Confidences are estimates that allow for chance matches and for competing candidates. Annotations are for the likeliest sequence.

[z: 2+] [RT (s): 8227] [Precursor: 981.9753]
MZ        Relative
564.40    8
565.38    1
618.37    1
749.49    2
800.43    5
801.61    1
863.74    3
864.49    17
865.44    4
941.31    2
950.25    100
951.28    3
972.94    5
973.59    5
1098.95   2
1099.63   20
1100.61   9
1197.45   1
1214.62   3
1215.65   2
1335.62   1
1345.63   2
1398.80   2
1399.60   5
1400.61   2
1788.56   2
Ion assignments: 564.40 [y4], 1099.63 [y9], 1214.62 [y10 +N[Deamidated]], 1345.63 [y11 +M], 618.37 [b4], 864.49 [b6 +MN[Deamidated]], 1399.60 [b11], 972.94 [precursor-18^2], 565.38 [y4 13C], 1100.61 [y9 13C], 1215.65 [y10 13C], 1400.61 [b11 13C]
Plausible peptides:
#1 [TMT6plex]-AM[Oxidation]GIMN[Deamidated]SFVSDIFER - 98%
Modified residues: a TMT 6/10/11-plex tag on the N-terminus, oxidation on M2 and deamidation on N6; Elemental formula: C83[13C]4H136N19[15N]O27S2; Explained intensity: 36%

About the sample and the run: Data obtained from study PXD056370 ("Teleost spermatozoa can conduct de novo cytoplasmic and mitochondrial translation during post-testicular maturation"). The sample was taken from Sparus aurata. The sample was digested using trypsin. Fragmentation used: CID. Low-resolution MS/MS; allow 0.5 m/z on fragment masses.